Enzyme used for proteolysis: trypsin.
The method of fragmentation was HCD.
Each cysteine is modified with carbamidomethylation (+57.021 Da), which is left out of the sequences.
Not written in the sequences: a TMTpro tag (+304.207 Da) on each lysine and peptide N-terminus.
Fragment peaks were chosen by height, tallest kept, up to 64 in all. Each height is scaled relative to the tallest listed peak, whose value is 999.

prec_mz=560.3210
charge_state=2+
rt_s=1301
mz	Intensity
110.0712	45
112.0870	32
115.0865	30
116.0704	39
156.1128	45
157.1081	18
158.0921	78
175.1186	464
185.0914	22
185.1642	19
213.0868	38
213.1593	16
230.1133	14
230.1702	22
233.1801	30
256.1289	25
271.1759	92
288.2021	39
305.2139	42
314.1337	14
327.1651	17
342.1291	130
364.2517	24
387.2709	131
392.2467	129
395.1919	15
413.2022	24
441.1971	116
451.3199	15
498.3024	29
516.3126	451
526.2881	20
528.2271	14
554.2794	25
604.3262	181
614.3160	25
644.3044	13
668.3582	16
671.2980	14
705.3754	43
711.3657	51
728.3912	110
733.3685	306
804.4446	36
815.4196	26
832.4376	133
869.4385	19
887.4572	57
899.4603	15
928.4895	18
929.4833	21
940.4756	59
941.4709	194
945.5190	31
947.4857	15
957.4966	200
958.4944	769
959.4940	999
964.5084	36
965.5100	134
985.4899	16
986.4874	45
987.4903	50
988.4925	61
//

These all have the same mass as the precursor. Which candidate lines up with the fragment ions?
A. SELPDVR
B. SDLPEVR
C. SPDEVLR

The answer is C, SPDEVLR. Totals of matched b and y ions: 4 for A, 4 for B and 10 for C.

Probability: 98%
Assigned peaks: 175.1186 (y1), 288.2021 (y2), 387.2709 (y3), 516.3126 (y4), 728.3912 (y6), 392.2467 (b1), 604.3262 (b3), 733.3685 (b4), 832.4376 (b5), 945.5190 (b6), 157.1081 (y1-18), 158.0921 (y1-17), 271.1759 (y2-17), 498.3024 (y4-18), 614.3160 (y5-17), 711.3657 (y6-17), 364.2517 (a1), 705.3754 (a4), 804.4446 (a5), 342.1291 (int(PDE)), 441.1971 (int(PDEV)), 554.2794 (int(PDEVL)), 112.0870 (imm R-17), 305.2139 (intact tag)